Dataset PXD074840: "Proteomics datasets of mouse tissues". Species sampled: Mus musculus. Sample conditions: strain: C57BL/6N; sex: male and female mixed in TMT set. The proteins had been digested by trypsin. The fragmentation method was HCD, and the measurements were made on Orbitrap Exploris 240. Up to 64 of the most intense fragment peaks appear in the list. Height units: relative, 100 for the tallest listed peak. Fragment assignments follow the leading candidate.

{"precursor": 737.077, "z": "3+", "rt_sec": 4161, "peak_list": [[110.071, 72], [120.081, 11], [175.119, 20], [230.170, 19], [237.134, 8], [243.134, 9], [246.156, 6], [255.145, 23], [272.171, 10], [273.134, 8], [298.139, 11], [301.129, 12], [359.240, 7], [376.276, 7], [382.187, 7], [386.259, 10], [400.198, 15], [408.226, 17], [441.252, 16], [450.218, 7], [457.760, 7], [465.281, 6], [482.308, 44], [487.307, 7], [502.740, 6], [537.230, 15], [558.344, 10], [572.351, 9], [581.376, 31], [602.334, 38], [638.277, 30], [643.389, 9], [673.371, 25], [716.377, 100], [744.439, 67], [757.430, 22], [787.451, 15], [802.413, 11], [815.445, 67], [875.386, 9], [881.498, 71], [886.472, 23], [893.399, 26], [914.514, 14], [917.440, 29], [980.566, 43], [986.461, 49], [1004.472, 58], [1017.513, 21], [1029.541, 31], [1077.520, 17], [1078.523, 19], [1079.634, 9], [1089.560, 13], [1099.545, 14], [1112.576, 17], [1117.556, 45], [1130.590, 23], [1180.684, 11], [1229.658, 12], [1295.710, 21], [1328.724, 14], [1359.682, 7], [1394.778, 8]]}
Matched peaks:
110.071	Imm-H
175.119	y1
230.170	whole tag
237.134	internal VH
255.145	y2-NH3
272.171	y2
273.134	internal HY-CO
301.129	internal HY
386.259	b2
400.198	internal VHY
441.252	y7++
465.281	y4-NH3
482.308	y4
487.307	b3
581.376	y5
602.334	b4
716.377	b5
744.439	y6
787.451	a6
815.445	b6
881.498	y7
914.514	b7
980.566	y8
1029.541	b8
1079.634	y9
1112.576	b9-H2O
1130.590	b9
1180.684	y10
1229.658	b10
1295.710	y11
1328.724	b11
1394.778	y12
Peptide call: [TMT6plex]-GVTDNVVDTVVHYVPLPR
Estimated confidence: confident, 99%
Lower-ranked matches: none
Formula: C97[13C]4H162N25[15N]O29; Share of listed intensity explained: 61%; Bonds covered: 15 of 17; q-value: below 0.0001; Stretches of unproven order: G1-V2, P15-L16